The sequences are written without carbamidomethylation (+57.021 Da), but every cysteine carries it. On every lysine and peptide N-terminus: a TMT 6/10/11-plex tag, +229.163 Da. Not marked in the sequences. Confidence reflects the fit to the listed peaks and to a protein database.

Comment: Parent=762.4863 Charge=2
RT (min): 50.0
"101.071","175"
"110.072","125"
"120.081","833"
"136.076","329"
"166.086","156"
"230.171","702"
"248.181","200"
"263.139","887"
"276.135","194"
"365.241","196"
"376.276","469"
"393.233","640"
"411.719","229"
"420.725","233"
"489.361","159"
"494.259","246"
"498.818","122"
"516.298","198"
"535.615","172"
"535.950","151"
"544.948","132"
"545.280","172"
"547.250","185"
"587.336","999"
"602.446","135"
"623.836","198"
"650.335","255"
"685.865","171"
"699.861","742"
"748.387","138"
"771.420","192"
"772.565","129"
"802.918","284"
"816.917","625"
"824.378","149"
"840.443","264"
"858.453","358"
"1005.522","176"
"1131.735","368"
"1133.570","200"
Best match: YPYVAVLLK (very strong, 99%)
Mods: only the fixed ones
Chemical formula: C70[13C]8H124N12[15N]2O16
Calculated mass: 1522.9529 Da
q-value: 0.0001
Neutral mass: 1522.958 Da
Order not fixed by the main ion series: P2-V6
Matched peaks:
"101.071","175" <unknown>
"110.072","125" <unknown>
"120.081","833" <unknown>
"136.076","329" <immonium Y>
"166.086","156" <unknown>
"230.171","702" <whole tag>
"248.181","200" <unknown>
"263.139","887" <unknown>
"276.135","194" <unknown>
"365.241","196" <a1>
"376.276","469" <y1>
"393.233","640" <b1>
"411.719","229" <unknown>
"420.725","233" <unknown>
"489.361","159" <y2>
"494.259","246" <unknown>
"498.818","122" <unknown>
"516.298","198" <unknown>
"535.615","172" <unknown>
"535.950","151" <unknown>
"544.948","132" <unknown>
"545.280","172" <unknown>
"547.250","185" <unknown>
"587.336","999" <unknown>
"602.446","135" <y3>
"623.836","198" <unknown>
"650.335","255" <unknown>
"685.865","171" <unknown>
"699.861","742" <unknown>
"748.387","138" <unknown>
"771.420","192" <unknown>
"772.565","129" <unknown>
"802.918","284" <unknown>
"816.917","625" <unknown>
"824.378","149" <unknown>
"840.443","264" <unknown>
"858.453","358" <unknown>
"1005.522","176" <unknown>
"1131.735","368" <y8>
"1133.570","200" <unknown>

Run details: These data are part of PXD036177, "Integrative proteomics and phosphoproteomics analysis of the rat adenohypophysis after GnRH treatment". The sample was prepared from Rattus norvegicus. Sample conditions: material: adenohypophysis; multiplexed conditions: negative control and GnRH (gonadorelin) treated. Protein digestion was performed with trypsin. Spectra were recorded on Q Exactive HF using HCD fragmentation.